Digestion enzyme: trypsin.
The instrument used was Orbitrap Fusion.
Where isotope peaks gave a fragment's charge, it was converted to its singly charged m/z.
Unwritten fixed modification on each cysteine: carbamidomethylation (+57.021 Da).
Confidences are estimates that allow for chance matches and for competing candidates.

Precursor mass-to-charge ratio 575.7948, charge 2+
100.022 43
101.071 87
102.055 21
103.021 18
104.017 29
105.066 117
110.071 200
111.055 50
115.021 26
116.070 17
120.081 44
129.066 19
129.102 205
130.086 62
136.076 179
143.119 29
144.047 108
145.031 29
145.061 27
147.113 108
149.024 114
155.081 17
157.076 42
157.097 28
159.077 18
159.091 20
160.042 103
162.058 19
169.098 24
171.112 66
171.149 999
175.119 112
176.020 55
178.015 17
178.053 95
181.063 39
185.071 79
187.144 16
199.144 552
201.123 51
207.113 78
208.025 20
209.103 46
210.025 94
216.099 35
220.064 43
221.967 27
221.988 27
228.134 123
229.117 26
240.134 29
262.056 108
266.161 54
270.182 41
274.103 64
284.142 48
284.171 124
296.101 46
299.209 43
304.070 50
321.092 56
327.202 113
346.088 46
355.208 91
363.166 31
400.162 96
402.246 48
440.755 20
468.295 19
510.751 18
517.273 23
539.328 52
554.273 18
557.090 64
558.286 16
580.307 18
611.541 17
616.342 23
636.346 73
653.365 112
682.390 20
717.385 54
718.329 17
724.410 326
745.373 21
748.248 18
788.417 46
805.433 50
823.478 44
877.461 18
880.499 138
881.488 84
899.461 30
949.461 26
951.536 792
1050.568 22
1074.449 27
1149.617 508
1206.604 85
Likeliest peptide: AYQATVDLNR - good
PTMs: none; Formula: C49H79N15O17; Order taken from the database: A1-Q3, L8-N9
Ions assigned: [(136.076, "imm. Y"), (175.119, "y1"), (101.071, "imm. Q"), (207.113, "a2"), (717.385, "y6"), (402.246, "y3"), (788.417, "y7"), (363.166, "b3"), (899.461, "y8-17"), (616.342, "y5"), (517.273, "y4")]